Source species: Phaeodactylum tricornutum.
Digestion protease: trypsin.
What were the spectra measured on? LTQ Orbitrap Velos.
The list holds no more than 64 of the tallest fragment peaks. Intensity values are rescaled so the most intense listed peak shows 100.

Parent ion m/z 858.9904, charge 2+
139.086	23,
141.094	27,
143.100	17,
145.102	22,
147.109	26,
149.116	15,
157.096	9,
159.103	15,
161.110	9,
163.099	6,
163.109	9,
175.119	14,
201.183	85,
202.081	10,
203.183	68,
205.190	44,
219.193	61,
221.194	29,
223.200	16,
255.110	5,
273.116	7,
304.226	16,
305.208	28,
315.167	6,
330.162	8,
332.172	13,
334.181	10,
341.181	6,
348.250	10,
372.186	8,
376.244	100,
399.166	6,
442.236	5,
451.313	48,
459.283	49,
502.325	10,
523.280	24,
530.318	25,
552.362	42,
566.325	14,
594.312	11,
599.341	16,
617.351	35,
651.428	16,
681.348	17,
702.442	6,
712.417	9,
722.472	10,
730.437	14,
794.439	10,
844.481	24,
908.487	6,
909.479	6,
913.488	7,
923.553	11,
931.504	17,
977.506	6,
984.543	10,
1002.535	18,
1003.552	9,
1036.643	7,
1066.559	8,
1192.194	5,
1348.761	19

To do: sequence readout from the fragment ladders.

Precursor m/z 858.9904 at 2+ works out to 1715.966 Da neutral mass.

The y ions, taken from the C-terminus, build up from water plus a proton (19.018):
y1 451.313: +432.295 = K(+304.21)
y2 552.362: +101.049 = T
y3 651.428: +99.066 = V
y4 722.472: +71.044 = A
y6 923.553: +201.081 = a gap that fits N + S (order open)
y7 1036.643: +113.090 = L/I
From the last y ion to the intact peptide (MH+): 680.33 = a stretch of undetermined residues

b ions in order from the N-terminus, measured from a proton (1.007):
b1 376.244: +375.237 = A with the terminal +304.21
b2 523.280: +147.036 = M(+15.99)
b3 594.312: +71.032 = A
b4 681.348: +87.036 = S
b5 794.439: +113.091 = L/I
b6 908.487: +114.048 = N
b8 1066.559: +158.072 = a gap that fits A + S, or G + T (order open)
Beyond the last b ion, up to the whole peptide (MH+, less water): 632.40 = a stretch of undetermined residues

Given the precursor mass, the b ion at 908.487 and the y ion at 722.472 break bonds that are 87.02 apart: S

The match is the peptide [+304.2054]-AM[+15.9949]ASINSAVTK[+304.2054]. Its calculated mass is 1715.970 Da. These steps cannot tell L from I.

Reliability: 0.99
Fragment matches:
internal NSA: 273.116
whole tag: 305.208
internal SIN: 315.167
a1+: 348.250
internal NSAV: 372.186
b1+: 376.244
y1+: 451.313
b2-CH4SO+: 459.283
b2+: 523.280
b3-CH4SO+: 530.318
y2+: 552.362
a3+: 566.325
b3+: 594.312
b4-CH4SO+: 617.351
y3+: 651.428
b4+: 681.348
y4+: 722.472
b5-CH4SO+: 730.437
b5+: 794.439
b6-CH4SO+: 844.481
b6+: 908.487
y6+: 923.553
b7-CH4SO+: 931.504
b7-H2O+: 977.506
y7+: 1036.643
b8+: 1066.559